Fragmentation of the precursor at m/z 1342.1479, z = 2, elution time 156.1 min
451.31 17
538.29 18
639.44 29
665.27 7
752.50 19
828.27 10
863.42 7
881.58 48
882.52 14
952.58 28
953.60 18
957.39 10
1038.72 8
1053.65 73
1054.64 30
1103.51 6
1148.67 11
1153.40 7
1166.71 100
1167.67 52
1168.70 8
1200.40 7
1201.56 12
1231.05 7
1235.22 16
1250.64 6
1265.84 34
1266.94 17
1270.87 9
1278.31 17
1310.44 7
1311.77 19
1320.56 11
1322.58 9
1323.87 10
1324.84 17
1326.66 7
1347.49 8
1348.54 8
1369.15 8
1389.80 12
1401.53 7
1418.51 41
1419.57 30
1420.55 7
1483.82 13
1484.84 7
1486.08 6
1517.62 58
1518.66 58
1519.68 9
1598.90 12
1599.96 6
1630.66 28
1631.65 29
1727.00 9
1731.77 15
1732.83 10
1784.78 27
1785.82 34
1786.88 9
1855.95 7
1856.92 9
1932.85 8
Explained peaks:
451.31  y1 +K[+304.2071]
538.29  y2 +S
639.44  y3 +T
752.50  y4 +I
881.58  y5 +E
952.58  y6 +A
1053.65  y7 +T
1166.71  y8 +L
1265.84  y9 +V
1483.82  y11 +FA
1598.90  y12 +D
1727.00  y13 +Q
1855.95  y14 +E
1038.72  y16²⁺ +GY
665.27  b6
828.27  b7 +Y
957.39  b8 +E
1200.40  b10 +QD
1347.49  b11 +F
1418.51  b12 +A
1517.62  b13 +V
1630.66  b14 +L
1731.77  b15 +T
1148.67  y8-H2O
1401.53  b12-NH3
1784.78  b16-H2O
1785.82  b16-NH3
882.52  y5 M+1
953.60  y6 M+1
1054.64  y7 M+1
1167.67  y8 M+1
1266.94  y9 M+1
1348.54  b11 M+1
1419.57  b12 M+1
1484.84  y11 M+1
1518.66  b13 M+1
1599.96  y12 M+1
1631.65  b14 M+1
1732.83  b15 M+1
1786.88  b16-NH3 M+1
1856.92  y14 M+1
Interpretation: [+42.0106]-SSDFEGYEQDFAVLTAEITSK[+304.2071]
Confidence: 99%
Runners-up: none in contention
Calculated mass: 2682.2873 Da; Bond coverage: 16 of 20; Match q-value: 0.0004; From protein: Vesicle transport through interaction with t-SNAREs homolog 1A (VTI1A, Q96AJ9); Protein positions: 2-22; Organism: Homo sapiens; Precursor neutral mass: 2682.281 Da

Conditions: Organism of origin: Homo sapiens. Conditions of this sample: strain: HEK293A; material: cells; extract: streptavidin pulldown of biotinylated proteins; multiplexed conditions: Galphaq(Q209L)-TurboID, Galphaq(wild type)-TurboID, TurboID-CaaX control. Digestion: trypsin. Instrument used: Orbitrap Fusion. Fragmentation used: CID. The fragment scans are low resolution (about ±0.5 m/z).